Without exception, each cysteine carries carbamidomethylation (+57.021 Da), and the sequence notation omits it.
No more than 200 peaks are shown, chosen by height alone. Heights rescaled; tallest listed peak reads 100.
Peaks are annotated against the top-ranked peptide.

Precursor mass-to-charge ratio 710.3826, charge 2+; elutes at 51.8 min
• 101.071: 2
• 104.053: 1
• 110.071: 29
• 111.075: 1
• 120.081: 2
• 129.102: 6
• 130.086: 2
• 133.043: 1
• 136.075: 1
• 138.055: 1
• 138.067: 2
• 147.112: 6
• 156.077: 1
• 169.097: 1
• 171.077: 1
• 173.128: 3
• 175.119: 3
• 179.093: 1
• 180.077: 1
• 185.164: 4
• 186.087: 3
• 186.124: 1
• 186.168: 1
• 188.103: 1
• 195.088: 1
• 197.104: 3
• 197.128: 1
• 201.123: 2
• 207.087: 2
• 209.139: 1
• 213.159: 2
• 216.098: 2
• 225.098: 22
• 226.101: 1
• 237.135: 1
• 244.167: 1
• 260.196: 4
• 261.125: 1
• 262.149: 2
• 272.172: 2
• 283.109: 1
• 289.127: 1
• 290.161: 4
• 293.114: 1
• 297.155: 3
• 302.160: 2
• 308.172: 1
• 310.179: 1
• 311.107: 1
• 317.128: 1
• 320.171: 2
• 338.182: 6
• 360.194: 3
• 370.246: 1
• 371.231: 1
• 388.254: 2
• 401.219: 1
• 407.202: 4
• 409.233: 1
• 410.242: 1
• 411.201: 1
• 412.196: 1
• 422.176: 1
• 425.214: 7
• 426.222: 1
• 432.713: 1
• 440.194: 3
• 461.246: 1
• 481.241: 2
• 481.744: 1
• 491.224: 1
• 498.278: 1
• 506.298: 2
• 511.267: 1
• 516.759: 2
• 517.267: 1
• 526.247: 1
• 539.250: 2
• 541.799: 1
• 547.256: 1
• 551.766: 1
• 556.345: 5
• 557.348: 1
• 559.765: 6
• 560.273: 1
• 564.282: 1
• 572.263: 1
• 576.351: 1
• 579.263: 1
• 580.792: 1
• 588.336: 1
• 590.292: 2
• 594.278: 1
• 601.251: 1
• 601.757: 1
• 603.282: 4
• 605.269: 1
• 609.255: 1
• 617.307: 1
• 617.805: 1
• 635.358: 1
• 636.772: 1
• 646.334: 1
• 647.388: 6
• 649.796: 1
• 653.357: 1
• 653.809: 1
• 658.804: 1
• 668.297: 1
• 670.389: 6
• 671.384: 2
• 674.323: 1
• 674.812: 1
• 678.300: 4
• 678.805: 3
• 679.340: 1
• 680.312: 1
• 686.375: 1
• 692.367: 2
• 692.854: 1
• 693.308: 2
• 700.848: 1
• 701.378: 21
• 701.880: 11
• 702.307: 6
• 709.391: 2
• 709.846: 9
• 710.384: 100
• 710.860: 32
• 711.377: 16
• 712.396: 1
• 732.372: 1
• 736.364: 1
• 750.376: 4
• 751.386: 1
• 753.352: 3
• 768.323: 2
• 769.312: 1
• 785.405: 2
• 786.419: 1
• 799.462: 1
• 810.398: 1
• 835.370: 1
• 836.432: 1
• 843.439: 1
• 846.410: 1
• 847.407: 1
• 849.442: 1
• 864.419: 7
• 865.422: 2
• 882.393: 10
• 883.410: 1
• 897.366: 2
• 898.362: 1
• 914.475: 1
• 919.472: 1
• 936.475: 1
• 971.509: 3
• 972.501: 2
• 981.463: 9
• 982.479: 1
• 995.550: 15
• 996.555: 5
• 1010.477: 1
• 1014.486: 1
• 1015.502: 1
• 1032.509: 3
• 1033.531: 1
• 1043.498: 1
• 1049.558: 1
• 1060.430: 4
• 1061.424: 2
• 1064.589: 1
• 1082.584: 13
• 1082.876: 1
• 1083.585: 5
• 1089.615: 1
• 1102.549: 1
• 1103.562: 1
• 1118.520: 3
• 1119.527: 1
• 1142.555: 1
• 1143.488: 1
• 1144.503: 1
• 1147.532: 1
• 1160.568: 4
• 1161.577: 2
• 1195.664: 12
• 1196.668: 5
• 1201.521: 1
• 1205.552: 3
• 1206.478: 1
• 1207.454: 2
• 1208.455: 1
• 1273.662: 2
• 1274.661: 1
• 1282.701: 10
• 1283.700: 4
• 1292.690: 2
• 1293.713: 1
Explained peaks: 147.112 = y1+ +K, 260.196 = y2+ +I, 388.254 = y3+ +Q, 556.345 = y5+ +PA, 670.389 = y6+ +N, 995.550 = y9+ +PLD, 498.278 = y9++, 1082.584 = y10+ +S, 541.799 = y10++, 1195.664 = y11+ +I, 1282.701 = y12+ +S, 225.098 = b2+ +HS, 338.182 = b3+ +I, 425.214 = b4+ +S, 750.376 = b7+ +PLD, 864.419 = b8+ +N, 432.713 = b8++, 481.241 = b9++ +P, 1032.509 = b10+ +A, 516.759 = b10++, 1160.568 = b11+ +Q, 580.792 = b11++, 1273.662 = b12+ +I, 129.102 = y1-H2O+, 130.086 = y1-NH3+, 370.246 = y3-H2O+, 371.231 = y3-NH3+, 653.357 = y6-NH3+, 207.087 = b2-H2O+, 320.171 = b3-H2O+, 407.202 = b4-H2O+, 732.372 = b7-H2O+, 846.410 = b8-H2O+, 1142.555 = b11-H2O+, 197.104 = a2+, 701.378 = p-H2O++, 710.384 = p++, 169.097 = int PA, 173.128 = int SI-CO, 201.123 = int SI, 297.155 = int PAQ, 410.242 = int PAQI, 411.201 = int NPAQ, 101.071 = immonium Q, 110.071 = immonium H, 111.075 = immonium H 13C, 226.101 = b2+ 13C, 481.744 = b9++ 13C, 557.348 = y5+ 13C, 701.880 = p-H2O++ 13C, 751.386 = b7+ 13C, 847.407 = b8-H2O+ 13C, 865.422 = b8+ 13C, 996.555 = y9+ 13C, 1083.585 = y10+ 13C, 1161.577 = b11+ 13C, 1196.668 = y11+ 13C, 1274.661 = b12+ 13C, 1283.700 = y12+ 13C
Leading candidate: HSISPLDNPAQIK, probability 99%
PTMs: none | Molecular formula: C62H102N18O20 | Error: -0.8 ppm | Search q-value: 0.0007 | Organism: Bacteroides intestinalis

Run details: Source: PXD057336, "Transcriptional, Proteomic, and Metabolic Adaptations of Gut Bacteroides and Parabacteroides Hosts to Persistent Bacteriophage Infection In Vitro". For digestion, trypsin was used. MS2 spectra: HCD, acquired on Orbitrap Exploris 480.